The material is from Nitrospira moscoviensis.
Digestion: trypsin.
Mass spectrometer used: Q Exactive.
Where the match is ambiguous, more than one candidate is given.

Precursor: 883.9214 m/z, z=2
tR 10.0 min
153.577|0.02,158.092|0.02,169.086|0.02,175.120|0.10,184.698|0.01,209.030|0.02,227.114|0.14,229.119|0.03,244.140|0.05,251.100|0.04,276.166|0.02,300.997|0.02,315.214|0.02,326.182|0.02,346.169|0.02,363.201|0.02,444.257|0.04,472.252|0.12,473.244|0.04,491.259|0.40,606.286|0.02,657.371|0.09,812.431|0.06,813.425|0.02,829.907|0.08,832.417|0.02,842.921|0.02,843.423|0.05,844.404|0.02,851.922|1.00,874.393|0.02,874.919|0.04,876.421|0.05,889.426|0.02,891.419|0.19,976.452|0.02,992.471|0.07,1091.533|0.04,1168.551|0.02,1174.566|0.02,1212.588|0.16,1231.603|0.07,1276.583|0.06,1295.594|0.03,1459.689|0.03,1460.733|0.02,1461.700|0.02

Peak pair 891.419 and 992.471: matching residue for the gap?
The match is threonine (T): gap 101.052, residue mass 101.048.

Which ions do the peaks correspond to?
- y1, 175.120
- y2, 276.166
- y3, 363.201
- y4, 491.259
- y5, 606.286
- y8, 891.419
- y9, 992.471
- y10, 1091.533
- y12, 1295.594
- b2, 244.140
- b4, 472.252
- b8, 876.421
- b12, 1276.583
- y1-NH3, 158.092
- y3-NH3, 346.169
- y4-H2O, 473.244
- y8-NH3, 874.393
- y11-CH4SO, 1174.566
- b2-NH3, 227.114
- b3-NH3, 326.182
- b8-CH4SO, 812.431
- b12-CH4SO, 1212.588
- a3, 315.214
- a4, 444.257
- precursor-CH4SO^2, 851.922
- precursor-H2O^2, 874.919
- int. VE, 229.119

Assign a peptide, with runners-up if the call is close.
SRVEGM(+15.99)VTPSTDQSTR
Assignment confidence: 99%
Other possibilities: none

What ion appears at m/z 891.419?
Peak at m/z 891.419, assigned y8: the last 8 residues (PSTDQSTR), charge 1+.

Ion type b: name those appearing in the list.
b2, b4, b8 and b12.

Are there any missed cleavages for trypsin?
1, after R2.

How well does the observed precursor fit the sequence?
From the calculated m/z, 883.9205, an error of +1.0 ppm follows.